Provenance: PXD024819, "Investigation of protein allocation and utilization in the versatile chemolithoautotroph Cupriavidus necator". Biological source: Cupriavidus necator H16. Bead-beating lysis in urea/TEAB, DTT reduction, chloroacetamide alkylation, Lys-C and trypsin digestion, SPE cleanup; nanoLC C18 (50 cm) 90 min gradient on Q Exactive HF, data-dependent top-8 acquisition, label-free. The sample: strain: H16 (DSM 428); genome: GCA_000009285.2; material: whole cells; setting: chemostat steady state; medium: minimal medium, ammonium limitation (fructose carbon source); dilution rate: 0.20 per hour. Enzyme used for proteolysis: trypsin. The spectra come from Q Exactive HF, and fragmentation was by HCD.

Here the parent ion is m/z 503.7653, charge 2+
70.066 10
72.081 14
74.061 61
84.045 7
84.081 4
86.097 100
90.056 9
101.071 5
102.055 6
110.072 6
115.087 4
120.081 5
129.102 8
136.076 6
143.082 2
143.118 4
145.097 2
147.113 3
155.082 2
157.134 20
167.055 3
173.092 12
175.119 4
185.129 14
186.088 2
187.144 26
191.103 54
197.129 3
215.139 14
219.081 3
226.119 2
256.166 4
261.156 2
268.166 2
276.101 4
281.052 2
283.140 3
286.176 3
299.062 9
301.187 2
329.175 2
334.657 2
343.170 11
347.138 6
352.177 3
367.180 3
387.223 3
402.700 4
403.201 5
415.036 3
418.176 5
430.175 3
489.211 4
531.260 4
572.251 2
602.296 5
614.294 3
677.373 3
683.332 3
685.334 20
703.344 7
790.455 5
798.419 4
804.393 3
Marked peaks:
m/z 90.06: y1 +A
m/z 191.10: y2 +T
m/z 185.13: b2 +LA
m/z 256.17: b3 +A
m/z 403.20: b4 +M(+15.99)
m/z 531.26: b5 +Q
m/z 602.30: b6 +A
m/z 703.34: b7 +T
m/z 173.09: y2-H2O
m/z 286.18: y3-H2O
m/z 387.22: y4-H2O
m/z 804.39: y8-H2O
m/z 685.33: b7-H2O
m/z 798.42: b8-H2O
m/z 157.13: a2
m/z 115.09: internal AA-CO
m/z 143.08: internal AA
m/z 187.14: internal TL-CO
m/z 197.13: internal TL-H2O
m/z 215.14: internal TL
m/z 219.08: internal AM(+15.99)
m/z 276.10: internal M(+15.99)Q
m/z 347.14: internal AM(+15.99)Q
m/z 418.18: internal AAM(+15.99)Q
m/z 74.06: immonium T
m/z 84.05: immonium Q-NH3
m/z 86.10: immonium L/I
m/z 101.07: immonium Q
Match: LAAM(+15.99)QATLTA (prob. 0.99)
Modifications: oxidation on M4 | Explained intensity: 73% | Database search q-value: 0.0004 | Protein match: ATP synthase subunit delta (atpH, Q0K5M4) | Location: 171-180